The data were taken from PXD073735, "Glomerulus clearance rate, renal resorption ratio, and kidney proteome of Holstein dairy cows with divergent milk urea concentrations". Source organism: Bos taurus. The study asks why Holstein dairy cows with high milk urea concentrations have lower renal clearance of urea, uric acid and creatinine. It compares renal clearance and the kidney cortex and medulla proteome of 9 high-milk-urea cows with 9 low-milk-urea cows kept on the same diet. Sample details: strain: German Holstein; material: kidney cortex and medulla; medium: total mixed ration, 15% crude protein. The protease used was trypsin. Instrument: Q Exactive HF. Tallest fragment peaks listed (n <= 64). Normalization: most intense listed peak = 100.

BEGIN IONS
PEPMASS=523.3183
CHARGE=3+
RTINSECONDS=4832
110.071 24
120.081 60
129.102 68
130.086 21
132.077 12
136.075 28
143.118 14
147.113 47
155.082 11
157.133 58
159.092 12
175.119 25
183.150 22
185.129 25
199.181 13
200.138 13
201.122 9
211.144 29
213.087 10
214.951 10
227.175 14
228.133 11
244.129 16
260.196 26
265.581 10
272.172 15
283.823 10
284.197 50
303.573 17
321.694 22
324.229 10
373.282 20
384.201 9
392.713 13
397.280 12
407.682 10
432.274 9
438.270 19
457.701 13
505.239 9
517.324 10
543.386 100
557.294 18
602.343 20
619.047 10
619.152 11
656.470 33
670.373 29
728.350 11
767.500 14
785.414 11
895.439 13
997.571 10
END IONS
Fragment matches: 147.113 is y_1 +K | 260.196 is y_2 +L | 373.282 is y_3 +L | 543.386 is y_5 +GL | 656.470 is y_6 +L | 185.129 is b_2 +AL | 557.294 is b_5 +KDE | 670.373 is b_6 +I | 392.713 is b_7++ +N | 129.102 is y_1-H2O | 130.086 is y_1-NH3 | 767.500 is y_7-NH3 | 384.201 is b_7-NH3++ | 157.133 is a_2 | 284.197 is internal LGL | 397.280 is internal LGLL
Top hit: ALKDEINQLGLLLK, 99%
Mods: none
Calculated mass: 1566.9345 Da
Backbone bonds with an ion: 9 of 13
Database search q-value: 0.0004
From protein: Golgin A4 (GOLGA4, A0A3Q1N365)
Observed mass: 1566.933 Da